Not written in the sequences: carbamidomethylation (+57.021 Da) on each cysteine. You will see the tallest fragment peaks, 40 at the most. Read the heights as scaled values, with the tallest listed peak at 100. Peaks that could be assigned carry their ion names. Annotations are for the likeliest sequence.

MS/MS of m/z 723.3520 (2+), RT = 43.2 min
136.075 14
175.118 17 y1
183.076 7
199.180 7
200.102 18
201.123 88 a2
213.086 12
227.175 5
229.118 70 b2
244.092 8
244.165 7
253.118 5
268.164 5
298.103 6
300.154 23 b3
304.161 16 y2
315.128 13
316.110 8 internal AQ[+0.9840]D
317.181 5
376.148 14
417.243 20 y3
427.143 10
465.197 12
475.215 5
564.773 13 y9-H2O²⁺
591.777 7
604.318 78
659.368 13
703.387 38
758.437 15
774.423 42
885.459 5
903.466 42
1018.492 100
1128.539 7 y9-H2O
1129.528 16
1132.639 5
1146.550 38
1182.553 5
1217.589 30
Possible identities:
1) DLAQ[+0.9840]DEAVWLER (90%)
Chemical formula: C63H96N16O23; Cleavages seen: 5 of 11; Protein match: DNA-3-methyladenine glycosylase (MPG, P29372); Position in protein: 235-246; Protein's organism: Homo sapiens; Residues the ladder does not order: D1-L2, Q4-W9

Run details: Organism: Homo sapiens. Protease: trypsin. These are HCD spectra.